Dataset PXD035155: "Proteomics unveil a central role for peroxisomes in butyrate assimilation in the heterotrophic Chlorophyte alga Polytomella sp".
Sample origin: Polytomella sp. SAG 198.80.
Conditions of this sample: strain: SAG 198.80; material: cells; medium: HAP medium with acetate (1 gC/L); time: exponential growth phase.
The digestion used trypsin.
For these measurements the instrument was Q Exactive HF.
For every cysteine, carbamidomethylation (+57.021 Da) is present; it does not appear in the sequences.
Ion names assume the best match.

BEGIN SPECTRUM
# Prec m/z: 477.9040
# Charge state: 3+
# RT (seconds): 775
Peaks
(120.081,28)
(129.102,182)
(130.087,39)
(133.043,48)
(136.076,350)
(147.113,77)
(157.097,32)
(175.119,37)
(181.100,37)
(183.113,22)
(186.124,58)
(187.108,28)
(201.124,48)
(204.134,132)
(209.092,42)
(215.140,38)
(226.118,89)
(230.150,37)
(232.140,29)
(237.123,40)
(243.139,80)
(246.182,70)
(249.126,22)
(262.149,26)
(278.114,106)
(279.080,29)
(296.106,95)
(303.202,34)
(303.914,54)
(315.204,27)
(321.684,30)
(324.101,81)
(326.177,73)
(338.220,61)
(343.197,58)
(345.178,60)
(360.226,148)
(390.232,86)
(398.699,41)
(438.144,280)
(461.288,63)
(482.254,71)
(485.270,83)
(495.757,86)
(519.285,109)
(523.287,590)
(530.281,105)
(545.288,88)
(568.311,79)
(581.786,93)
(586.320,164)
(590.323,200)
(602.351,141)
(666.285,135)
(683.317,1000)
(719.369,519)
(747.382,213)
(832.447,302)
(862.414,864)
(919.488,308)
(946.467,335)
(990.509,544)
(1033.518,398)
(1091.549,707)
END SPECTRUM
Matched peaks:
- 147.11: y1
- 246.18: y2
- 360.23: y3
- 523.29: y4
- 262.15: y4^2
- 683.32: y5
- 485.27: b4
- 243.14: b4^2
- 586.32: b5
- 129.10: y1-H2O
- 130.09: y1-NH3
- 343.20: y3-NH3
- 666.29: y5-NH3
- 226.12: b2-NH3
- 338.22: b3-H2O
- 568.31: b5-H2O
- 438.14: internal CYN
- 133.04: imm C(cam)
- 136.08: imm Y
Suggested sequence: NKLETYCYNVK
Chance of being right: 0.99
Also possible: none close
Theoretical neutral mass: 1430.6864 Da | Precursor error: +2.6 ppm | Neutral mass: 1430.690 Da | Stretches of unproven order: N1-E4